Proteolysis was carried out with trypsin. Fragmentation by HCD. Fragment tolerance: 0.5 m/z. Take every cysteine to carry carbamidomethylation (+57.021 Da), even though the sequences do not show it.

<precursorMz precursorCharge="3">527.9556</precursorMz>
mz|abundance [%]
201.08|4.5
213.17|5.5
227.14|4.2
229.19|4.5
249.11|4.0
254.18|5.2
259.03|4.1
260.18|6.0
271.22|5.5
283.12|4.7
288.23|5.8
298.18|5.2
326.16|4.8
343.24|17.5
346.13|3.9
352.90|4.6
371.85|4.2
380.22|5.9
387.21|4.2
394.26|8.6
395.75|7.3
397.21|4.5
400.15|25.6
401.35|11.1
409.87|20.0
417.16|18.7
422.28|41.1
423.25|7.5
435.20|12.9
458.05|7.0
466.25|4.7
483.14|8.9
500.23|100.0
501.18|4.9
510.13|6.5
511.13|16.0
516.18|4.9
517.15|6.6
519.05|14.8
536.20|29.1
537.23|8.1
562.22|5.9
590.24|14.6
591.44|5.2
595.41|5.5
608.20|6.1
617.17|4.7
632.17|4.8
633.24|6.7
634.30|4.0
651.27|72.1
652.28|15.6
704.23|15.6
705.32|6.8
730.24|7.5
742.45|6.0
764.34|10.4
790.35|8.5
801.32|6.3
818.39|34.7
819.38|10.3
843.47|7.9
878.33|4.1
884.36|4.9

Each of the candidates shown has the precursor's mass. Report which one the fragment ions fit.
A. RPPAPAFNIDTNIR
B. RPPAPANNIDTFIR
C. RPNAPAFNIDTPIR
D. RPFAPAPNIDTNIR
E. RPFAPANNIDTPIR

It is B, RPPAPANNIDTFIR. Compare the matched b and y ions: 9 for A, 17 for B, 6 for C, 8 for D and 7 for E.

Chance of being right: 0.99
Interpreted peaks:
  254.18 b2
  288.23 y2
  409.87 b8++
  417.16 y3-H2O
  422.28 b4
  423.25 b4 iso1
  435.20 y3
  466.25 b9++
  536.20 y4
  537.23 y4 iso1
  590.24 b6
  591.44 b6 iso1
  633.24 y5-H2O
  651.27 y5
  652.28 y5 iso1
  704.23 b7 or b13++
  764.34 y6
  818.39 b8
  819.38 b8 iso1
  878.33 y7